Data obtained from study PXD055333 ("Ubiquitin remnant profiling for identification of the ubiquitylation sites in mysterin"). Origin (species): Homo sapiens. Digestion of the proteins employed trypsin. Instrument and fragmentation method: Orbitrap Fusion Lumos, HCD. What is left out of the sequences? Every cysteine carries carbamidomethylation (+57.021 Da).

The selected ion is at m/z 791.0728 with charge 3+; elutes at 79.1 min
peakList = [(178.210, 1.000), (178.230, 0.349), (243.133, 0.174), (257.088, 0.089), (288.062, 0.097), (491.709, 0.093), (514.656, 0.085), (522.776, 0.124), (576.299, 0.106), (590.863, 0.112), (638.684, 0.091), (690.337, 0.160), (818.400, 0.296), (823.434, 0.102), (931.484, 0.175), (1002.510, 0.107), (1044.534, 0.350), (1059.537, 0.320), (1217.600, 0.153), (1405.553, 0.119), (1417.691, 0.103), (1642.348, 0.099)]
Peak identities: y5 at 576.30, y6 +N at 690.34, y7 +Q at 818.40, y8 +I at 931.48, y9 +A at 1002.51, y10 +G at 1059.54, y12 +SA at 1217.60, y14 +EA at 1417.69, b7-H2O at 823.43
Assignment: ESK(gg)TPAILEASAGAIQNLCAGR
Match probability: 0.90
Mods: a diglycine remnant of ubiquitin on K3; Mass error: +0.2 ppm; Intensity explained: 35%; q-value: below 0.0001; Protein match: Catenin delta-1 (CTNND1, O60716)